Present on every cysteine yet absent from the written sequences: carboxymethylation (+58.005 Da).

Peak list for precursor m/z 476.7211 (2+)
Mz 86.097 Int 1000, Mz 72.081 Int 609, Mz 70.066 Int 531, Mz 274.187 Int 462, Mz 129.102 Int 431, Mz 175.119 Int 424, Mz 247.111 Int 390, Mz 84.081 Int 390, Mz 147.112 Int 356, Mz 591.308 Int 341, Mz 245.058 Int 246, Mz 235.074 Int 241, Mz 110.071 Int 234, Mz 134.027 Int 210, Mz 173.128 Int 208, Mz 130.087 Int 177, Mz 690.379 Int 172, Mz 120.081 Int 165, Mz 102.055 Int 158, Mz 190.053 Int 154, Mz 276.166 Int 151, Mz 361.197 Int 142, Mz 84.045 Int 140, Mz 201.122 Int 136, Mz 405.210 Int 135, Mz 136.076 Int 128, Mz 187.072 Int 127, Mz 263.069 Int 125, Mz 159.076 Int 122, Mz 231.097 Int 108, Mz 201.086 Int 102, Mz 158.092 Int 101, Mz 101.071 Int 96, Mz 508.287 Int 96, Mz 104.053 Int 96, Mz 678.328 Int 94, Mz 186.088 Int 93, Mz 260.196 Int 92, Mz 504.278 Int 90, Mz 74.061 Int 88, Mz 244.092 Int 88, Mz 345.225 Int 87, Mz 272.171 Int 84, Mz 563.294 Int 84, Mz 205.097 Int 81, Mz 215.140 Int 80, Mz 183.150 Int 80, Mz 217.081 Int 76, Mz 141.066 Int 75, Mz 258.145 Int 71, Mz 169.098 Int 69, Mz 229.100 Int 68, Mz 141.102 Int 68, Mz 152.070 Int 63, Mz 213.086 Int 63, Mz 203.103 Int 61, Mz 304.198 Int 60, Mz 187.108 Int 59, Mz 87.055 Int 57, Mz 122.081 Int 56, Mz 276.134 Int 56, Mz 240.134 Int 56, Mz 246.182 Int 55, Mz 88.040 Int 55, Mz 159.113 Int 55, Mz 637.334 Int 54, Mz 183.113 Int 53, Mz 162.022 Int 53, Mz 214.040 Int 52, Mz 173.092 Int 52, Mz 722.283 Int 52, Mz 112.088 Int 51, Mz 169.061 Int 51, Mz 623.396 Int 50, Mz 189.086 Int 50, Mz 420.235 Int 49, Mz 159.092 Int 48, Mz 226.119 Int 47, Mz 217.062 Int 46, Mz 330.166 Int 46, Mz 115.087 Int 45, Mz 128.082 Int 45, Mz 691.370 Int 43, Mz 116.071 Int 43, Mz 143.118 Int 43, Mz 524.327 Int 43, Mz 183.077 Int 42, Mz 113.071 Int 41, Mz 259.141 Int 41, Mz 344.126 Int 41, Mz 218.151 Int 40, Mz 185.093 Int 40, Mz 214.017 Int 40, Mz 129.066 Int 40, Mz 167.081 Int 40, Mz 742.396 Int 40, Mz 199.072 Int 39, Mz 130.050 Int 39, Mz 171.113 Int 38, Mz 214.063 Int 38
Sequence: CTVSVETR
Match confidence: 0.90
Mods: only the fixed ones
Theoretical neutral mass: 951.4331 Da
Error: -5.8 ppm
Explained intensity: 27%
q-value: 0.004
Order not shown by the fragments: C1-T2
Peak identities: Imm-V 72.081, Imm-T 74.061, Imm-E-H2O 84.045, Imm-E 102.055, Imm-R-NH3 112.088, a1 134.027, y1-NH3 158.092, y1 175.119, a2 235.074, b2-H2O 245.058, y2-NH3 259.141, b2 263.069, y2 276.166, internal VET 330.166, b3-H2O 344.126, y3 405.210, y4 504.278, y5 591.308, y6 690.379

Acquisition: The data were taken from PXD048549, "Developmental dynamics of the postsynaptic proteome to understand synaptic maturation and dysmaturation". Organisms in this study: Callithrix jacchus and Mus musculus. Sample details: health: normal; time: adult; extract: postsynaptic density fraction. Enzyme: trypsin. The fragmentation method was HCD, and the measurements were made on Q Exactive HF-X.